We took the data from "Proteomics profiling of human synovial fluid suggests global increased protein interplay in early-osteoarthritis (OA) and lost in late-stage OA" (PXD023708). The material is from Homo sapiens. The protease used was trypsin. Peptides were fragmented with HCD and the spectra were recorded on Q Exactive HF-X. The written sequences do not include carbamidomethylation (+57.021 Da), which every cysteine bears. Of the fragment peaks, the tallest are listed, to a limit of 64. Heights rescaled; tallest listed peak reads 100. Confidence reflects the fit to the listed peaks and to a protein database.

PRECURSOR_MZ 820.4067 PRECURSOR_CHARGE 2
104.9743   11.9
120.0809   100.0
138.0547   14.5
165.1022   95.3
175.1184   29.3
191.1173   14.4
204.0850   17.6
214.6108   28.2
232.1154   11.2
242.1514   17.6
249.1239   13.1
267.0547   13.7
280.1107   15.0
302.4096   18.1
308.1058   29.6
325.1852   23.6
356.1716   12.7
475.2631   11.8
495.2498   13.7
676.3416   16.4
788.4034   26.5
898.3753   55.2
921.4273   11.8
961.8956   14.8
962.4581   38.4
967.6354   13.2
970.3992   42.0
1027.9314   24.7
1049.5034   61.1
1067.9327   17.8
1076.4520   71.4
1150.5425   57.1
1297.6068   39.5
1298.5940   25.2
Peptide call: AGLTFTSSSGQQTAQR
Posterior probability: 0.99
PTMs: none | Elemental formula: C67H110N22O26 | Precursor mass error: +1.6 ppm | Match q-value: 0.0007 | Protein: Complement C3 (C3, P01024) | Position in protein: 642-657 | Organism: Homo sapiens | Measured neutral mass: 1638.799 Da
Fragment assignments:
mz,ion
175.1184,y(1)
475.2631,y(4)
788.4034,y(7)
962.4581,y(9)
1049.5034,y(10)
1150.5425,y(11)
1297.6068,y(12)
242.1514,b(3)
325.1852,b(4)-H2O
249.1239,int(TF)
120.0809,imm. F